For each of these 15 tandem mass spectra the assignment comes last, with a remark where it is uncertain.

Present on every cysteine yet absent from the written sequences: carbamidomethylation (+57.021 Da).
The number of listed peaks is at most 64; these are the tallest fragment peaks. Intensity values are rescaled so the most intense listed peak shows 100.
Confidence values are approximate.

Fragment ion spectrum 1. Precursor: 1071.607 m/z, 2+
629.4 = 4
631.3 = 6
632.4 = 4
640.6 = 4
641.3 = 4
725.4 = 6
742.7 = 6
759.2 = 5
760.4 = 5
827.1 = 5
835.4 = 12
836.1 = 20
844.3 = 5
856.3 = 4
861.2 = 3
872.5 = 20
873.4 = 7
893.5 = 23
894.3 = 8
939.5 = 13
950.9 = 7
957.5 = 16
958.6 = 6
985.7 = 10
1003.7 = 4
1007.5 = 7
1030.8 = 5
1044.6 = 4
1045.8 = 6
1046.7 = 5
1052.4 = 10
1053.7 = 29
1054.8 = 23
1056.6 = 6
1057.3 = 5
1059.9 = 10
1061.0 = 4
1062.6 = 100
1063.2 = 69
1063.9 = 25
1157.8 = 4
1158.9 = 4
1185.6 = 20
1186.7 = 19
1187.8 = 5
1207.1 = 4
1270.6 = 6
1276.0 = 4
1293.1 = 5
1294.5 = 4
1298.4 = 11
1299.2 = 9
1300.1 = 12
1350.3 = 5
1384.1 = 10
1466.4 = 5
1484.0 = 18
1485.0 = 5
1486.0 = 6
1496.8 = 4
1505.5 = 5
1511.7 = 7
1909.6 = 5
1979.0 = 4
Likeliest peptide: EIDDSVGKILSLLQNLGISK (0.99)
Matched intensity: 50% | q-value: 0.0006
Annotated peaks: 872.5 = y8, 985.7 = y9, 1185.6 = y11, 1484.0 = y14, 742.7 = y14^2, 835.4 = y16^2, 893.5 = y17^2, 844.3 = b8, 957.5 = b9, 1157.8 = b11, 1270.6 = b12, 1511.7 = b14, 641.3 = b6-H2O, 939.5 = b9-H2O, 1052.4 = b10-H2O, 1053.7 = b10-NH3, 1979.0 = b19-NH3, 1062.6 = p-H2O^2, 873.4 = y8 isotope, 958.6 = b9 isotope, 1054.8 = b10-NH3 isotope, 1485.0 = y14 isotope

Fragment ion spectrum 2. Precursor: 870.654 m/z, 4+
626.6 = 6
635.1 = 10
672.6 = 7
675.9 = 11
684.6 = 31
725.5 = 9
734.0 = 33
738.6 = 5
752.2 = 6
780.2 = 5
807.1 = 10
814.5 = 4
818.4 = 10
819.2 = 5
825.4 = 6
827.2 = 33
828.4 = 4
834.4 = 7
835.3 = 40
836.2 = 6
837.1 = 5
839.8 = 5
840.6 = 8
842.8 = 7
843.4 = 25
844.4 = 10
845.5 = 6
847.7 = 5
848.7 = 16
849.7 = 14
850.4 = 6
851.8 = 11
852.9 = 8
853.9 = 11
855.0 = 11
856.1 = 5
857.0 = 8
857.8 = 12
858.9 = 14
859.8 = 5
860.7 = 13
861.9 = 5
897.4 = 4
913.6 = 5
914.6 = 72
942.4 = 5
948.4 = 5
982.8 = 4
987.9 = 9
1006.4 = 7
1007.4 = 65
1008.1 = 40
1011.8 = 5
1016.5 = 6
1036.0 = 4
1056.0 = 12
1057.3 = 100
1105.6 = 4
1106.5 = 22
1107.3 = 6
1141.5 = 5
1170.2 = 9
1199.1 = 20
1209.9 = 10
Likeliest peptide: AQWLKDNNLGGAVVWPLDM[Oxidation]DDFSGSFCHQR (0.90)
Matched intensity: 45% | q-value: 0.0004
Annotated peaks: 834.4 = y6, 914.6 = y15^2, 1007.4 = y16^2, 1057.3 = y17^2, 1106.5 = y18^2, 1199.1 = y21^2, 635.1 = b12^2, 684.6 = b13^2, 734.0 = b14^2, 827.2 = b15^2

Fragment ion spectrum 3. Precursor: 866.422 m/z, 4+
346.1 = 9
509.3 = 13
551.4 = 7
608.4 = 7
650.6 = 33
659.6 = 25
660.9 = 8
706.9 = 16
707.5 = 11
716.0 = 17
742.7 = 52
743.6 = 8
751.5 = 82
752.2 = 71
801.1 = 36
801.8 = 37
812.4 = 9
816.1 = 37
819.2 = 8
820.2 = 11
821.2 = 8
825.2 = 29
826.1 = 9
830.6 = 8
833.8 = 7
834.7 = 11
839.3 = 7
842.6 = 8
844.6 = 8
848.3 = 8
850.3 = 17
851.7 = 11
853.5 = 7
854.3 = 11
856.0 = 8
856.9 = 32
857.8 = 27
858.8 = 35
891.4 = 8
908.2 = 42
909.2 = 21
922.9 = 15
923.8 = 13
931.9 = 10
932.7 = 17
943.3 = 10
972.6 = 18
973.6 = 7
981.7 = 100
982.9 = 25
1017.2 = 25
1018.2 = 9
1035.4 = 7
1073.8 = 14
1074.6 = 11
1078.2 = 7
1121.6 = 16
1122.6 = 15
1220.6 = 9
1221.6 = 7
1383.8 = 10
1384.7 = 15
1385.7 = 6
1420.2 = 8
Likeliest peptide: ETEYDVRDHGDLAFVDVPNDSSFQIVKNPR (0.90)
Matched intensity: 40% | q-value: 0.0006
Annotated peaks: 854.3 = y7, 801.1 = y14^2, 858.8 = y15^2, 908.2 = y16^2, 1017.2 = y18^2, 1073.8 = y19^2, 819.2 = y22^3, 1035.4 = y27^3, 659.6 = b11^2, 825.2 = b14^2, 931.9 = b16^2, 922.9 = b16-H2O^2, 716.0 = b12^2 or y19^3, 751.5 = b13^2 or y13^2, 972.6 = b17-H2O^2 or y17-H2O^2, 981.7 = y17^2 or b17^2

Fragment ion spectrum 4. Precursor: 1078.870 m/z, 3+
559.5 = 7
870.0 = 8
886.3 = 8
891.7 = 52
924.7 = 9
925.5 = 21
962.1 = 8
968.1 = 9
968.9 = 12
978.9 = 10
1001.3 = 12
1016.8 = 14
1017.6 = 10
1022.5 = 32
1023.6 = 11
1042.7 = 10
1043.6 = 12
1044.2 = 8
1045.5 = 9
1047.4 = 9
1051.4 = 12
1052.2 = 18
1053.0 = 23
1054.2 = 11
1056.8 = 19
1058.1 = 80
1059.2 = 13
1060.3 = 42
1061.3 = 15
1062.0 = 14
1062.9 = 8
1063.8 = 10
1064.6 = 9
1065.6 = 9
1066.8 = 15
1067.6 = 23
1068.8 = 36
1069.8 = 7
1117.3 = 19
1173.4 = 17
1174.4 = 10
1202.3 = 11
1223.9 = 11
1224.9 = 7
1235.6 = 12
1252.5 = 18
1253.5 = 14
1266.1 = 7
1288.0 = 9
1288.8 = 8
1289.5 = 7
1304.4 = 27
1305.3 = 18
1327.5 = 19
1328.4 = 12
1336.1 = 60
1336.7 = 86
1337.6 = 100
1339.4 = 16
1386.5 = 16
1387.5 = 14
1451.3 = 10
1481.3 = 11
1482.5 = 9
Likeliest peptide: GIYETPAGTILYHAHLDIEAFTM[Oxidation]DREVR (0.90)
Matched intensity: 20% | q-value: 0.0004
Annotated peaks: 559.5 = y4, 978.9 = y16^2, 1060.3 = y17^2, 1173.4 = y19^2, 1223.9 = y20^2, 1288.0 = y22^2, 1336.1 = y23^2, 1451.3 = y25^2, 968.1 = y25^3, 1022.5 = y26^3, 1481.3 = b26^2, 1252.5 = y10-NH3 or y21^2

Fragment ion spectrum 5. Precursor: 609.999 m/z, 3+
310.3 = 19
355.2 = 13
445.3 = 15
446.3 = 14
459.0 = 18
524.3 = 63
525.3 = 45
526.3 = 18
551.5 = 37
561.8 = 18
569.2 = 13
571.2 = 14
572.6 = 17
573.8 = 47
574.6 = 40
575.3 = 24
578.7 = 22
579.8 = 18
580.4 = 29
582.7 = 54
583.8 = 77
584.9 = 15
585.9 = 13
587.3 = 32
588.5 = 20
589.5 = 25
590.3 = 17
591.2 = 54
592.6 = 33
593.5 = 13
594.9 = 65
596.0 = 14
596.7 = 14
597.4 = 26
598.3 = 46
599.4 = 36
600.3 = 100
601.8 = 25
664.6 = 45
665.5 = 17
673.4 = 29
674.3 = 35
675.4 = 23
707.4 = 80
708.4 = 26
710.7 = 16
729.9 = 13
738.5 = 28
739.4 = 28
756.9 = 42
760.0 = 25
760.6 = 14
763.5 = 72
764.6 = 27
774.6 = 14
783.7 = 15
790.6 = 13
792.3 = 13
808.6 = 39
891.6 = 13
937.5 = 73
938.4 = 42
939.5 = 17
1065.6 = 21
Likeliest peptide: RCQYVTEKVLAAVYK (0.99)
Matched intensity: 35% | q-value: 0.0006
Annotated peaks: 310.3 = y2, 551.5 = y5, 664.6 = y6, 763.5 = y7, 891.6 = y8, 756.9 = y13^2, 445.3 = b3, 707.4 = b5, 808.6 = b6, 937.5 = b7, 1065.6 = b8, 582.7 = b9^2, 710.7 = b12^2, 760.0 = b13^2, 561.8 = y10^2 or b14^3, 665.5 = y6 isotope, 708.4 = b5 isotope, 764.6 = y7 isotope, 938.4 = b7 isotope

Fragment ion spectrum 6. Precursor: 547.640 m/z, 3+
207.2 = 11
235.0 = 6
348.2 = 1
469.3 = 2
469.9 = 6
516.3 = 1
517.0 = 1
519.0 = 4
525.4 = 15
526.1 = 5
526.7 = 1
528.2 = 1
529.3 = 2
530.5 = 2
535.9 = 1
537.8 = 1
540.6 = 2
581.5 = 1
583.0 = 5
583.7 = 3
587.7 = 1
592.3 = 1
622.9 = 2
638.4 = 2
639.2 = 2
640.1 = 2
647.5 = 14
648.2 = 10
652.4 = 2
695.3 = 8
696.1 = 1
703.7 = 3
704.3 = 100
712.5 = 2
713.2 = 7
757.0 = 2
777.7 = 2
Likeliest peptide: SFLEDIRKALYASK (0.99)
Matched intensity: 63% | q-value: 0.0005
Annotated peaks: 525.4 = y9^2, 583.0 = y10^2, 647.5 = y11^2, 777.7 = y13^2, 207.2 = a2, 704.3 = b12^2 or y12^2

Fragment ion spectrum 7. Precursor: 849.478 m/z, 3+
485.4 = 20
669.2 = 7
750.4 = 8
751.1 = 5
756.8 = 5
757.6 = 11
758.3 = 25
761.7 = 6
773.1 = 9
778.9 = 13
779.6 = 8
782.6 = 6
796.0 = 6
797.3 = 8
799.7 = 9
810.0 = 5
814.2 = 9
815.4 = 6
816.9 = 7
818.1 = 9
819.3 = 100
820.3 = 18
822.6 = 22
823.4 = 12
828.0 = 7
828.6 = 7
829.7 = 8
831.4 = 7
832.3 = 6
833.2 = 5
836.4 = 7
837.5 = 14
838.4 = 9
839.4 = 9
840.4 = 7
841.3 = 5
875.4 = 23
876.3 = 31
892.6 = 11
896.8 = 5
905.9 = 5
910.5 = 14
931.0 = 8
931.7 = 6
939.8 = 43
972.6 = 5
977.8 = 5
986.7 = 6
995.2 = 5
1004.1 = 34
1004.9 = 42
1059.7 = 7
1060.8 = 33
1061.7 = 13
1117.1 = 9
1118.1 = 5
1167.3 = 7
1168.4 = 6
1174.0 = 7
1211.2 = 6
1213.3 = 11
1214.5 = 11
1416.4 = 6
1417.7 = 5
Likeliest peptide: VLTILEQIPGM[Oxidation]VVVADKTAELYK (0.90)
Matched intensity: 36% | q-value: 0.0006
Annotated peaks: 819.3 = y15^2, 875.4 = y16^2, 939.8 = y17^2, 1004.1 = y18^2, 1060.8 = y19^2, 1117.1 = y20^2, 778.9 = y21^3, 797.3 = b7, 910.5 = b8, 892.6 = b8-H2O

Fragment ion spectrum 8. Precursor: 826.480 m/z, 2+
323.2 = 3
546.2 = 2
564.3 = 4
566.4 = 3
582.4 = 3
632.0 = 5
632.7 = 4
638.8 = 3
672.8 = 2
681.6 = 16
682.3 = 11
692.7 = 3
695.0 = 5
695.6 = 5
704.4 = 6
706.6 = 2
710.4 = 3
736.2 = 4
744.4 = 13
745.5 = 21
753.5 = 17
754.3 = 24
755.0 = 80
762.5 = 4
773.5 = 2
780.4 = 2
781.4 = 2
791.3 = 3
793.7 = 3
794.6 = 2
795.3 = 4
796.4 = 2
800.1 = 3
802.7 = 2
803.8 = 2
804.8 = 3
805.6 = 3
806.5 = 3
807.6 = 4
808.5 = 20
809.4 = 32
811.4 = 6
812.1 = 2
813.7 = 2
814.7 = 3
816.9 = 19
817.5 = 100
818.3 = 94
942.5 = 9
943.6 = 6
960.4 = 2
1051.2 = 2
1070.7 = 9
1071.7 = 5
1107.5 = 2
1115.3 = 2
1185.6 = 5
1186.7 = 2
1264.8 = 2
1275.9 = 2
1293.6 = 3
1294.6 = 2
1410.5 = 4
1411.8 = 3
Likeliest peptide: GSPPKDKHLFSVLVK (0.99)
Matched intensity: 54% | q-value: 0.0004
Annotated peaks: 942.5 = y8, 1070.7 = y9, 1185.6 = y10, 754.3 = y13^2, 582.4 = b6, 710.4 = b7, 960.4 = b9, 1107.5 = b10, 1293.6 = b12, 753.5 = b14^2, 745.5 = y13-H2O^2, 564.3 = b6-H2O, 744.4 = b14-H2O^2, 682.3 = a7, 817.5 = p-H2O^2, 818.3 = p-NH3^2, 943.6 = y8 isotope, 1071.7 = y9 isotope, 1186.7 = y10 isotope, 1294.6 = b12 isotope

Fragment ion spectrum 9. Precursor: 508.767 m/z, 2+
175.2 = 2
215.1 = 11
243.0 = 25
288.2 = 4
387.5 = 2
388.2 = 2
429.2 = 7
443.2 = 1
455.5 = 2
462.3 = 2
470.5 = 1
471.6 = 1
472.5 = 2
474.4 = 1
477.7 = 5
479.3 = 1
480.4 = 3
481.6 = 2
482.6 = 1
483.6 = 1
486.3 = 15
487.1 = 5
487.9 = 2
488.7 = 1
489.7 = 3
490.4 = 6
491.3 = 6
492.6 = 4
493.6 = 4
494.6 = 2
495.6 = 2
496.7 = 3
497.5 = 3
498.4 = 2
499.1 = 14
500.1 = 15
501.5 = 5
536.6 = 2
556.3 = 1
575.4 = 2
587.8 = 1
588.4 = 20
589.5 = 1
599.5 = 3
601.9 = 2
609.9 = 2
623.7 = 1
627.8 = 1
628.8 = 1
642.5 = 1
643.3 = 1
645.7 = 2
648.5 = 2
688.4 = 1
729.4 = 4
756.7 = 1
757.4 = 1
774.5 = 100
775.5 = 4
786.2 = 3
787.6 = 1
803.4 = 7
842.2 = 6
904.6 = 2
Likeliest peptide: unidentified

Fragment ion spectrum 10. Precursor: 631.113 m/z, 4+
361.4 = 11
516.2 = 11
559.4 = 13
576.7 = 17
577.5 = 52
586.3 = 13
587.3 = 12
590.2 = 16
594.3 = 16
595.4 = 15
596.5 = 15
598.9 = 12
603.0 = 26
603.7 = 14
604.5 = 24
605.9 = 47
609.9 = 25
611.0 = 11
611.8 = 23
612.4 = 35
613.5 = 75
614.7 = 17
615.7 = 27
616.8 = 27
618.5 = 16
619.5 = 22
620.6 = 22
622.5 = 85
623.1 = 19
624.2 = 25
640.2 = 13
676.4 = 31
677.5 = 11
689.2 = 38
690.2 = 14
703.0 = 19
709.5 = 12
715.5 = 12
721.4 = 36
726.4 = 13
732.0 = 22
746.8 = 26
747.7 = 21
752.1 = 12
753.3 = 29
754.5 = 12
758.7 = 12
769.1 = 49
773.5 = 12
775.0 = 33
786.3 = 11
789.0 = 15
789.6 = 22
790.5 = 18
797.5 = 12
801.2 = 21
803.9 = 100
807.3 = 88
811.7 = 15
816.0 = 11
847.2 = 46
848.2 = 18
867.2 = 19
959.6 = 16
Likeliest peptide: unknown

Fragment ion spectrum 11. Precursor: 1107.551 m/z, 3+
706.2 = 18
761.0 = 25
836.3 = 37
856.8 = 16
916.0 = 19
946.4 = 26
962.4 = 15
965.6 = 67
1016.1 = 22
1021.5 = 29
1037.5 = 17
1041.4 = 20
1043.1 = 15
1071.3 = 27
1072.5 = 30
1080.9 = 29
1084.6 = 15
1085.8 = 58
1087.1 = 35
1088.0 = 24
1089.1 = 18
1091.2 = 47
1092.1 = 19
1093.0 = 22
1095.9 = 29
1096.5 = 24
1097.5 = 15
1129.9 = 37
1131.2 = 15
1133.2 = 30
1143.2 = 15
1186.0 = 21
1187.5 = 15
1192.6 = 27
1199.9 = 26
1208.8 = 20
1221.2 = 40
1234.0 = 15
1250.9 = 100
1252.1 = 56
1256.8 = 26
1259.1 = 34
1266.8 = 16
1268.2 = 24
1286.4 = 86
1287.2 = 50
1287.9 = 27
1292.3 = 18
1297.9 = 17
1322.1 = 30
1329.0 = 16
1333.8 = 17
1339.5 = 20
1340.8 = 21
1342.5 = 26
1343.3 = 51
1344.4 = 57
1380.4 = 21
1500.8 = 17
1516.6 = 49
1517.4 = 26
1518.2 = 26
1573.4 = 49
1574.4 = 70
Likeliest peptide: no confident match

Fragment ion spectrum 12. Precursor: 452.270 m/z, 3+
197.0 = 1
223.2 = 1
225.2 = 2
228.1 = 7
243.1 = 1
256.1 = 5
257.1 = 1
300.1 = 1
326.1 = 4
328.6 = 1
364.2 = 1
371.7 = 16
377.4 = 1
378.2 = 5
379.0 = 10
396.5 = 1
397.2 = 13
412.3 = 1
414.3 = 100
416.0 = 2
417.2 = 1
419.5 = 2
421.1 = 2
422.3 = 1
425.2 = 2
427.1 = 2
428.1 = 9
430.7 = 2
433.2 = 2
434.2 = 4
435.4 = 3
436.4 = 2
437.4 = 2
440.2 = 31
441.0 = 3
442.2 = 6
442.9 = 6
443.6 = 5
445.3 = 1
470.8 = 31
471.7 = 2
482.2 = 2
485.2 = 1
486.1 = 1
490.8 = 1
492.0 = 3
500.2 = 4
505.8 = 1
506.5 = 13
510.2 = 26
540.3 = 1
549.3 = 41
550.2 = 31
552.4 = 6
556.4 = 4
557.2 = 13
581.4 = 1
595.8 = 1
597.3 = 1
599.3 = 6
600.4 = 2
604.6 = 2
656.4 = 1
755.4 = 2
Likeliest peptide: no peptide assigned

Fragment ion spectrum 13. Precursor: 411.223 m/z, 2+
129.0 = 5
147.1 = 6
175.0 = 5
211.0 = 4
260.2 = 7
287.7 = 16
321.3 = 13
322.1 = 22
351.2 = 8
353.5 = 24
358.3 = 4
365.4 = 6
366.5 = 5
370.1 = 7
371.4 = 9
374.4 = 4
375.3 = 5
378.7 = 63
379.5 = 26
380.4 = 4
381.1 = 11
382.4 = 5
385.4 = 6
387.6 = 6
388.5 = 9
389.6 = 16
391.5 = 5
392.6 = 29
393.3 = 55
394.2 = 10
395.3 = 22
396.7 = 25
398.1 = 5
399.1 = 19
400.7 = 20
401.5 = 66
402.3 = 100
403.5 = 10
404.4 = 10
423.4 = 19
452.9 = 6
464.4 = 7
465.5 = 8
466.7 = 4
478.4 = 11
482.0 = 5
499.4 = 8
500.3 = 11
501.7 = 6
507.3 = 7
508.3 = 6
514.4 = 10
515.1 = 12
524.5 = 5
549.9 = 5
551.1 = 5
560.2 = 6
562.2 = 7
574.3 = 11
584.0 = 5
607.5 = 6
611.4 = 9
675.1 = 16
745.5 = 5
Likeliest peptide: no reliable match

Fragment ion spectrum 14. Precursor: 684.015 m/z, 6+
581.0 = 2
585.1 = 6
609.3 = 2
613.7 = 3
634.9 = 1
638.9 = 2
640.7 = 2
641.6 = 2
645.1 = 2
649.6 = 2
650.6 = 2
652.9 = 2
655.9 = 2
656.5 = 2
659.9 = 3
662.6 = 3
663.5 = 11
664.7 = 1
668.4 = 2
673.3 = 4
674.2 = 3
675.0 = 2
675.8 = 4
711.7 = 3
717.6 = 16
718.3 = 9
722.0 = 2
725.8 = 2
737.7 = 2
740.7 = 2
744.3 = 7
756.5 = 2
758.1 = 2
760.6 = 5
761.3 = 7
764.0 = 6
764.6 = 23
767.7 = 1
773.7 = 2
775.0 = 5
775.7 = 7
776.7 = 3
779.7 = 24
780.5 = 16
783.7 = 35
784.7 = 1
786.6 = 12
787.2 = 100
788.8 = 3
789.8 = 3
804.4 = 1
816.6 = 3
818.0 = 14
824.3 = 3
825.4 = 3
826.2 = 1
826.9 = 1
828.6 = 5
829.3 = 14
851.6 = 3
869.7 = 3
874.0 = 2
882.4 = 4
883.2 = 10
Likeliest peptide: unidentified

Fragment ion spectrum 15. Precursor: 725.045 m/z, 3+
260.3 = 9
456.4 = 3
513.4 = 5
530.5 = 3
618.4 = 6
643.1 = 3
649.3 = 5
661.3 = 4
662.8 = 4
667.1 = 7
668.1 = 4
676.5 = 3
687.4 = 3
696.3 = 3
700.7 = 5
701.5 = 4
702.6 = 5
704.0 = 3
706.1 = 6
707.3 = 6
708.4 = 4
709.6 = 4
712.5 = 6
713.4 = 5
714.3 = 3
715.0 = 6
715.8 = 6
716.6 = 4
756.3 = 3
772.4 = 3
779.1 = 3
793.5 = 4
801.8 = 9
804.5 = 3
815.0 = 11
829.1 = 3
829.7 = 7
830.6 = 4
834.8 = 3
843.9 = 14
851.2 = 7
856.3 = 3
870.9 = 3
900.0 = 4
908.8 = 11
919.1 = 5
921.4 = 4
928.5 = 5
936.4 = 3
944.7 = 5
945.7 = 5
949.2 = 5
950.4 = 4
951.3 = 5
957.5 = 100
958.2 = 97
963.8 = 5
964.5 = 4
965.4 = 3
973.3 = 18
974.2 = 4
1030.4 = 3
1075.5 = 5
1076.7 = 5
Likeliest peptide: DIEDVFYKYGAIRDIDLK (0.75); or other (0.25)
Annotated peaks: 260.3 = y2, 801.8 = y13^2, 851.2 = y14^2, 908.8 = y15^2, 973.3 = y16^2, 843.9 = b14^2, 957.5 = b16^2

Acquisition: The sample derives from Mus musculus. For digestion, trypsin was used. Acquisition instrument: LTQ Orbitrap. Fragment tolerance: 0.5 m/z.